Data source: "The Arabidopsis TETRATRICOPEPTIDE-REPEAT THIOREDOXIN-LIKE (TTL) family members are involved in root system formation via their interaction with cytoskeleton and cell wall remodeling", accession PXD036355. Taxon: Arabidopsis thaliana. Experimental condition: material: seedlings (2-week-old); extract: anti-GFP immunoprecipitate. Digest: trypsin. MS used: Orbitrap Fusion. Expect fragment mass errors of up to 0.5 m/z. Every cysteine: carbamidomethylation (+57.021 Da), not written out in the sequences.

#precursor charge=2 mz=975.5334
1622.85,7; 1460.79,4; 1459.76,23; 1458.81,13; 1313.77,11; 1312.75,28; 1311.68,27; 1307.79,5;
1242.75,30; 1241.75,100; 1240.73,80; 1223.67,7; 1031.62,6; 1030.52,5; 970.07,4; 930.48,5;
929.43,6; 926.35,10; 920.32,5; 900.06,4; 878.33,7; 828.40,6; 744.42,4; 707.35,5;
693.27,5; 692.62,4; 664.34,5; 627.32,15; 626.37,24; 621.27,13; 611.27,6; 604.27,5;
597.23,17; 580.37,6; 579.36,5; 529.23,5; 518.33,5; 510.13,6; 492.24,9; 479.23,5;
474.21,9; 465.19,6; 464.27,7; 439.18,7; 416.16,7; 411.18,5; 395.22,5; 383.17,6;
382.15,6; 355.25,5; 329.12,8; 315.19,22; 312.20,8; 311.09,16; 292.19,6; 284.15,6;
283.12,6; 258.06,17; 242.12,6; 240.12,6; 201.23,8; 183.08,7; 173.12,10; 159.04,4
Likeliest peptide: SLGAYFAPLTTTTPLTPAK [confident]
Modifications: none
Chemical formula: C91H144N20O27
Calculated mass: 1949.0510 Da
Share of listed intensity explained: 48%
Bond coverage: 13 of 18
Precursor neutral mass: 1949.052 Da
Peptide ends: one end was not made by the enzyme
Residues the ladder does not order: S1-L2, P8-L9, P17-K19
Fragment assignments: 315.19: y3 +PAK, 416.16: y4 +T, 529.23: y5 +L, 626.37: y6 +P, 828.40: y8 +TT, 929.43: y9 +T, 1030.52: y10 +T, 1240.73: y12 +PL, 1311.68: y13 +A, 1458.81: y14 +F, 201.23: b2 +SL, 258.06: b3 +G, 329.12: b4 +A, 492.24: b5 +Y, 920.32: b9, 183.08: b2-H2O, 240.12: b3-H2O, 311.09: b4-H2O, 474.21: b5-H2O, 621.27: b6-H2O, 693.27: b7-NH3, 173.12: a2, 464.27: a5, 611.27: a6, 1312.75: y13 iso1